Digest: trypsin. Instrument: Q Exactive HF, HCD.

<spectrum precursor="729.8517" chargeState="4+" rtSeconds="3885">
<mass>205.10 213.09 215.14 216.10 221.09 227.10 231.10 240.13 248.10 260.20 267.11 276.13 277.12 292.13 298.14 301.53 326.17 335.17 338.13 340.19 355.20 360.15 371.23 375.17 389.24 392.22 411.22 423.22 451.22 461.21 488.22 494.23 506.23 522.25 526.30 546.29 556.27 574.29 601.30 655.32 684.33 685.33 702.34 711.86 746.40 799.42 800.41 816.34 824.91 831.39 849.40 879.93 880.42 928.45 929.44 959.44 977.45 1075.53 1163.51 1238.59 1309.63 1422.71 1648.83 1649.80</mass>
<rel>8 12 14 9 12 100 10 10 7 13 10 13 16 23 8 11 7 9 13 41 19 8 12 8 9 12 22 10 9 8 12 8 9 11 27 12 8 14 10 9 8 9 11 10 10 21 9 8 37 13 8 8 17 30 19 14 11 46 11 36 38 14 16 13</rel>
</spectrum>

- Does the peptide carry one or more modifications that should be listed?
  Yes - carbamidomethylation on C20.

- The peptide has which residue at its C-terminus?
  Lysine [K].

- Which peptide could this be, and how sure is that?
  {"AGFETLTEAGYQPEIAYFEC[+57.0215]LHELK": "99%"}

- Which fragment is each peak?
  205.10 is GF internal | 213.09 is ET-H2O internal | 215.14 is TL internal | 221.09 is GY internal | 227.10 is PE internal | 231.10 is ET internal | 260.20 is y2 | 267.11 is HE internal | 276.13 is b3 | 277.12 is FE internal | 292.13 is YQ internal | 340.19 is PEI internal | 371.23 is y3-H2O | 389.24 is y3 | 411.22 is PEIA internal | 488.22 is b5-H2O | 506.23 is b5 | 526.30 is y4 | 574.29 is PEIAY internal | 601.30 is b6-H2O | 655.32 is y10 2+ | 702.34 is b7-H2O | 711.86 is y11 2+ | 799.42 is y6 | 824.91 is y13 2+ | 831.39 is b8-H2O | 849.40 is b8 | 879.93 is y14-H2O 2+ | 880.42 is y14-NH3 2+ | 928.45 is y7 | 959.44 is b10-H2O | 977.45 is b10 | 1075.53 is y8 | 1238.59 is y9 | 1309.63 is y10 | 1422.71 is y11 | 1648.83 is y13

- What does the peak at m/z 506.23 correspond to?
  At m/z 506.23: b5, corresponding to the first 5 residues (AGFET), charge 1+.

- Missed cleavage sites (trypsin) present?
  No.

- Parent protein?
  Ketol-acid reductoisomerase (NADP(+)) (ilvC, A0ABY6IF96), residues 226 to 250.

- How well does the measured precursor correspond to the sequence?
  m/z calculated: 729.8495. Resulting error: +3.1 ppm.